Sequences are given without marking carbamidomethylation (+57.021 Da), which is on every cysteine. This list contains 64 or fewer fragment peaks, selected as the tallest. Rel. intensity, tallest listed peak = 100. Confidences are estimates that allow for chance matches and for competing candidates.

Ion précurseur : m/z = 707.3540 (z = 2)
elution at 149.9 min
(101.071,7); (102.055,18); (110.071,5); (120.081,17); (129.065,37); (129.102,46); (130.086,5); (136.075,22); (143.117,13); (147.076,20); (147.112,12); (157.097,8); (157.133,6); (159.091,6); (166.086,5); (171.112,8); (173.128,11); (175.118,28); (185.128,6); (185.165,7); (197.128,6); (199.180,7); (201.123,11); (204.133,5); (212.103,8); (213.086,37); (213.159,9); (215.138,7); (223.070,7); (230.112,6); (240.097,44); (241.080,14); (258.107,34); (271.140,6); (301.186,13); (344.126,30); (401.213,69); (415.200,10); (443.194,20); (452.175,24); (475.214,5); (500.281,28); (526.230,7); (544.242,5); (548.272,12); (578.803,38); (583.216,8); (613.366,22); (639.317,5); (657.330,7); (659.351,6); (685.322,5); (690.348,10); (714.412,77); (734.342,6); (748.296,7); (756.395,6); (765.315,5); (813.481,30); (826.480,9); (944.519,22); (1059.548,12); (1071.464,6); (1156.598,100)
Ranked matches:
1) EQPDMVTLVPER [99%]
PTMs: none; Elemental formula: C60H100N16O21S; Precursor neutral mass: 1412.693 Da
Peak labels: 175.118 (y1), 401.213 (y3), 500.281 (y4), 613.366 (y5), 714.412 (y6), 813.481 (y7), 944.519 (y8), 1059.548 (y9), 1156.598 (y10), 578.803 (y10++), 258.107 (b2), 240.097 (b2-H2O), 241.080 (b2-NH3), 452.175 (b4-H2O), 583.216 (b5-H2O), 102.055 (a1), 230.112 (a2), 173.128 (int(VT-CO)), 185.165 (int(LV-CO)), 197.128 (int(VP)), 201.123 (int(VT)), 213.086 (int(PD)), 213.159 (int(LV)), 215.138 (int(TL)), 344.126 (int(PDM)), 443.194 (int(PDMV)), 544.242 (int(PDMVT)), 101.071 (imm(Q))

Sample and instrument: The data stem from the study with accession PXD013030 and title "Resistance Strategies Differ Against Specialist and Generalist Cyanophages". Conditions of this sample: organism: Synechococcus; treatment: cyanophage infection. Enzyme: trypsin. Recorded with HCD fragmentation (instrument: Q Exactive).